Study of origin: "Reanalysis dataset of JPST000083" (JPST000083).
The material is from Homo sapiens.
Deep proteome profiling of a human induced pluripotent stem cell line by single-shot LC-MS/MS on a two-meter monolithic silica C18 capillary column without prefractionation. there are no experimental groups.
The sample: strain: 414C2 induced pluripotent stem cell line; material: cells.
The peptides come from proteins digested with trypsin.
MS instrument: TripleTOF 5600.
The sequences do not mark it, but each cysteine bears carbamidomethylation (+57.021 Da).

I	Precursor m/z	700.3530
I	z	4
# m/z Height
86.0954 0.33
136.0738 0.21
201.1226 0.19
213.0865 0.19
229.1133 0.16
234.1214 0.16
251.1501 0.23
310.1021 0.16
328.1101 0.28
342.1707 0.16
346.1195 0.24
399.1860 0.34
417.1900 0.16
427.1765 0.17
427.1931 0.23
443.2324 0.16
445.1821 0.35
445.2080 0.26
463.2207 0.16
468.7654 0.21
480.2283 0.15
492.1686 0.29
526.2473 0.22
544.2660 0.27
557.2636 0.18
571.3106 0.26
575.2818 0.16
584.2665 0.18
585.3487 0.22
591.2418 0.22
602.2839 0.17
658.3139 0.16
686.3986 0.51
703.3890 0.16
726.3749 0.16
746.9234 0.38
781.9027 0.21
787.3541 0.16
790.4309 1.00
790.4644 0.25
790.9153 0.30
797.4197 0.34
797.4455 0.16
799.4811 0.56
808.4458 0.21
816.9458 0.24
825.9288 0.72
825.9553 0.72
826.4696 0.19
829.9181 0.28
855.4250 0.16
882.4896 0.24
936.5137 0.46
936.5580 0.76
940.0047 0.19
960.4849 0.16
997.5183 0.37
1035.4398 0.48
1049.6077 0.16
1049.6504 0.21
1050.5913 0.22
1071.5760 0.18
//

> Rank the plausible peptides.
ETDVVNFDDIASSENLLHLTANRPK
Probability correct: 99%
Other candidates: -

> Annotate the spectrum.
790.4309 [y14^2], 825.9553 [y15^2], 799.4811 [y7], 686.3986 [y6], 1035.4398 [b9], 746.9234 [y13^2], 997.5183 [y18^2], 86.0954 [Imm-L/I], 328.1101 [b3-H2O], 544.2660 [b5], 882.4896 [y16^2], 346.1195 [b3], 816.9458 [y15-H2O^2], 251.1501 [internal LH], 526.2473 [b5-H2O], 585.3487 [y5], 781.9027 [y14-NH3^2], 468.7654 [y8^2], 940.0047 [y17^2], 213.0865 [b2-H2O], 427.1765 [b4-H2O], 658.3139 [b6], 1049.6077 [y9], 703.3890 [y12^2], 787.3541 [b7-H2O]

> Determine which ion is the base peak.
m/z: 790.4309 | Ion: y14^2 | Description: the last 14 residues (SSENLLHLTANRPK), charge 2+

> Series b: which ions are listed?
b3, b5, b6 and b9.

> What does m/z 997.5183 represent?
Ion: y18^2. m/z: 997.5183. Corresponds to the last 18 residues (DDIASSENLLHLTANRPK), charge 2+.

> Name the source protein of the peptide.
CD2-associated protein (CD2AP, Q9Y5K6), residues 471 to 495.